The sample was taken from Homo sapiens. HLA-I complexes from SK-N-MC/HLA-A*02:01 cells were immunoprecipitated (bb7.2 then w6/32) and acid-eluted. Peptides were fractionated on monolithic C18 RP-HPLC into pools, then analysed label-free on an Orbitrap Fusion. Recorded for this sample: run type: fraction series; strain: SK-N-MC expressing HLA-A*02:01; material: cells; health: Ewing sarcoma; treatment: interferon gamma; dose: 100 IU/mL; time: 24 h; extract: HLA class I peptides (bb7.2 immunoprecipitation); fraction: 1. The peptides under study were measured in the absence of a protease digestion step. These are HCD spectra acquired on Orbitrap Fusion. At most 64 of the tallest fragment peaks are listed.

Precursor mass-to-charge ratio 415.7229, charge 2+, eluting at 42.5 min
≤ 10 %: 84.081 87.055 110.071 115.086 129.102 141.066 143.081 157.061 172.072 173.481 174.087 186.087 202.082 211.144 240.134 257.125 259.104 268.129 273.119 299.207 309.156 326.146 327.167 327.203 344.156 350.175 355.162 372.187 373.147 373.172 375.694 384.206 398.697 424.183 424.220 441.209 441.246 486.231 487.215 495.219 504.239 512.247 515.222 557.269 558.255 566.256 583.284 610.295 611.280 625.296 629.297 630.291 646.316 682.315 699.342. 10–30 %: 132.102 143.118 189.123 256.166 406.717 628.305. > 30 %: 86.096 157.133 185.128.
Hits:
#1 ALAANSNGI | near certain
PTMs: none
Precursor mass error: +2.2 ppm
Matched intensity: 76%
Cleavages seen: 6 of 8
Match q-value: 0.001
Protein's organism: Homo sapiens
Observed mass: 829.431 Da
Residues the ladder does not order: A1-L2, S6-N7
Fragment annotation: 86.10 = immonium L/I; 157.13 = a2; 185.13 = b2; 628.31 = y7-H2O; 132.10 = y1; 256.17 = b3; 189.12 = y2; 406.72 = precursor-H2O 2+; 202.08 = int. NS; 699.34 = b8; 87.06 = immonium N; 646.32 = y7; 327.20 = b4; 143.08 = int. AA; 186.09 = int. AN; 115.09 = int. AA-CO; 487.22 = y5-NH3; 557.27 = y6-H2O; 257.13 = int. AAN; 682.32 = b8-NH3; 373.17 = y4-NH3; 558.26 = y6-NH3; 344.16 = int. AANS; 441.25 = b5; 273.12 = int. ANS; 372.19 = y4-H2O; 174.09 = int. NS-CO; 424.22 = b5-NH3; 504.24 = y5; 486.23 = y5-H2O; 259.10 = int. SNG; 625.30 = b7-NH3; 172.07 = int. NG; 299.21 = a4; 373.15 = int. NSNG